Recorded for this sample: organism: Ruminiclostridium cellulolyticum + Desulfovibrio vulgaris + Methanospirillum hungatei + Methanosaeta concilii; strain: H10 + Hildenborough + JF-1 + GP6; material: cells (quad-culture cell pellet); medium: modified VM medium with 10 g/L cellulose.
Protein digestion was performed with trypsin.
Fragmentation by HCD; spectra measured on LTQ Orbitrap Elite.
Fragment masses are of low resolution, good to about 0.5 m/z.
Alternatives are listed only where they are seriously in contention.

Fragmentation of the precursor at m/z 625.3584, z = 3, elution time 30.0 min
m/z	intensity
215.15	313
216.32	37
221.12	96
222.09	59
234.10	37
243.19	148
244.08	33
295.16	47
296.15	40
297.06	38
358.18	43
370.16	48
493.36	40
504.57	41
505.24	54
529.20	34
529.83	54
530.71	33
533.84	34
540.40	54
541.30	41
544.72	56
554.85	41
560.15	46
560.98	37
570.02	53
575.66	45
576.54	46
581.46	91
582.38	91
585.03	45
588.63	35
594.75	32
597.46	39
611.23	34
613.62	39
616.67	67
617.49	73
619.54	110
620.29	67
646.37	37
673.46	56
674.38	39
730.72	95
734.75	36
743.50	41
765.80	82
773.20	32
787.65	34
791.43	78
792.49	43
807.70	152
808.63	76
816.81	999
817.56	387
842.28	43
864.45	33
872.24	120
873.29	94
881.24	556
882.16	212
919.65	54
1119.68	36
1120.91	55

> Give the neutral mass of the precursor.
In daltons, 1873.053, from (m/z − 1.00728) × 3.

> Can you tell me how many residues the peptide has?
Length: 18 residues.

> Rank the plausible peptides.
- LEGDNLLTVKGTKGTLSK, probability 99%

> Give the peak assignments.
816.81,y16^2+
881.24,y17^2+
215.15,a2
807.70,y16-H2O^2+
243.19,b2
872.24,y17-H2O^2+
619.54,parent-H2O^3+
730.72,y14^2+
791.43,y8
673.46,y13^2+
505.24,y5
919.65,y9
792.49,y8 iso1
234.10,y2
1119.68,y11
529.20,b5
864.45,b17^2+

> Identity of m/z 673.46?
m/z 673.46 is labelled y13^2+, which refers to the last 13 residues (LLTVKGTKGTLSK), charge 2+.

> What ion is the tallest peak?
m/z 816.81 is labelled y16^2+, which refers to the last 16 residues (GDNLLTVKGTKGTLSK), charge 2+.